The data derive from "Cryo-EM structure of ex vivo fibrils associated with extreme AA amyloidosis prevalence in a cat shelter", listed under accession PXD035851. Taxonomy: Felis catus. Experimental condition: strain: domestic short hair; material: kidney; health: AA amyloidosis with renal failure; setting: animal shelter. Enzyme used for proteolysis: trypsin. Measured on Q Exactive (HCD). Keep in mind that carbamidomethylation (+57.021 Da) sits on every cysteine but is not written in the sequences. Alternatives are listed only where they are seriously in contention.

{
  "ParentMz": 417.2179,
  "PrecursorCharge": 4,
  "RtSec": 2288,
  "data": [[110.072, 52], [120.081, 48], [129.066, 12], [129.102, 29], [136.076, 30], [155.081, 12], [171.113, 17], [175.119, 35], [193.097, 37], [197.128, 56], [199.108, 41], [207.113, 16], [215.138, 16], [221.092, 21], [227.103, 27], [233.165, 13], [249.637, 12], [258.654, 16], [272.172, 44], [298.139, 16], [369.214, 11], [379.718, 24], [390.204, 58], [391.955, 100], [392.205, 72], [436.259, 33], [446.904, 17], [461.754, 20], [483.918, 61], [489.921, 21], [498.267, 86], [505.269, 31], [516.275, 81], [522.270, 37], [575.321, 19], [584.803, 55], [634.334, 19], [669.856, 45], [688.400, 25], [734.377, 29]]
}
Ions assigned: {"175.12": "y1", "258.65": "y4++", "379.72": "y6++", "436.26": "y7++", "516.28": "y8++", "584.80": "y9++", "390.20": "y9+++", "634.33": "y10++", "669.86": "y11++", "446.90": "y11+++", "734.38": "y12++", "489.92": "y12+++", "522.27": "y13+++", "391.96": "y13++++", "199.11": "b2", "171.11": "a2", "227.10": "int(PE)", "298.14": "int(PEA)", "110.07": "Imm-H", "392.21": "y13++++ isotope"}
Sequence: TPEAVHCLLEQGRR
Match probability: 0.99
Formula: C69H116N24O22S
Precursor mass error: +0.5 ppm
Bond coverage: 10 of 13
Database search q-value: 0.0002
From protein: Fatty acid synthase (FASN, A0ABI7YDG3)
Residues: 583-596
Organism: Felis catus
Precursor neutral mass: 1664.842 Da
Residues the ladder does not order: L9-E10, Q11-R13